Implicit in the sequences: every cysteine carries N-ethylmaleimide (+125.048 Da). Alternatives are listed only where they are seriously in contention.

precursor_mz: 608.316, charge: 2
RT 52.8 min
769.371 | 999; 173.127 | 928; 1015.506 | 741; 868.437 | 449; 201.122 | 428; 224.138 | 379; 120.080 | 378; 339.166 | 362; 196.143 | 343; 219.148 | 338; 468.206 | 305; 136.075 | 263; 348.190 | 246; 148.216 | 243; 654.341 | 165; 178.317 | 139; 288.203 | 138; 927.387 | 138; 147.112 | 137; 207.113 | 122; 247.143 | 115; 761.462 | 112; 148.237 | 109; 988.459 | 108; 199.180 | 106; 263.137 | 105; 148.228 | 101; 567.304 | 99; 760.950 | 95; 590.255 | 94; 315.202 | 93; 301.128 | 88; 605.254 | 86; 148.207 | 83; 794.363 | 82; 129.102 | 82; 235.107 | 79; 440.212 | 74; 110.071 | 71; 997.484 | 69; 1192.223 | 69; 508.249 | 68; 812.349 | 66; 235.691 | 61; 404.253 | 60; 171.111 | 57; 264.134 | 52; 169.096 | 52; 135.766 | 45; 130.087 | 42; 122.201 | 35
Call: SIFVDSYGTVK
Reliability: near certain, 99%
PTMs: none
Bonds covered: 7 of 10
Peptide ends: one end was not made by the enzyme
Order not shown by the fragments: S1-I2, G8-V10
Fragment ions:
769.371 | 999 y7; 173.127 | 928 a2; 1015.506 | 741 y9; 868.437 | 449 y8; 201.122 | 428 b2; 224.138 | 379 unassigned; 120.080 | 378 imm. F; 339.166 | 362 unassigned; 196.143 | 343 unassigned; 219.148 | 338 FV-28 internal; 468.206 | 305 unassigned; 136.075 | 263 imm. Y; 348.190 | 246 b3; 148.216 | 243 unassigned; 654.341 | 165 y6; 178.317 | 139 unassigned; 288.203 | 138 unassigned; 927.387 | 138 unassigned; 147.112 | 137 y1; 207.113 | 122 unassigned; 247.143 | 115 FV internal; 761.462 | 112 unassigned; 148.237 | 109 unassigned; 988.459 | 108 unassigned; 199.180 | 106 unassigned; 263.137 | 105 unassigned; 148.228 | 101 unassigned; 567.304 | 99 y5; 760.950 | 95 unassigned; 590.255 | 94 unassigned; 315.202 | 93 unassigned; 301.128 | 88 unassigned; 605.254 | 86 unassigned; 148.207 | 83 unassigned; 794.363 | 82 b7-18; 129.102 | 82 y1-18; 235.107 | 79 unassigned; 440.212 | 74 unassigned; 110.071 | 71 unassigned; 997.484 | 69 y9-18; 1192.223 | 69 unassigned; 508.249 | 68 y9^2+; 812.349 | 66 unassigned; 235.691 | 61 unassigned; 404.253 | 60 y4; 171.111 | 57 unassigned; 264.134 | 52 unassigned; 169.096 | 52 unassigned; 135.766 | 45 unassigned; 130.087 | 42 y1-17; 122.201 | 35 unassigned

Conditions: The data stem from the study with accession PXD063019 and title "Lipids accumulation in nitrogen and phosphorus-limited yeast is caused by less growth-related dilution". The study covers Yarrowia lipolytica and Rhodotorula toruloides. Sample conditions: strain: IFO0880; material: cells; method: label-free data-dependent acquisition, Orbitrap Fusion Lumos. The proteins had been digested by trypsin. MS2 fragmentation method: HCD.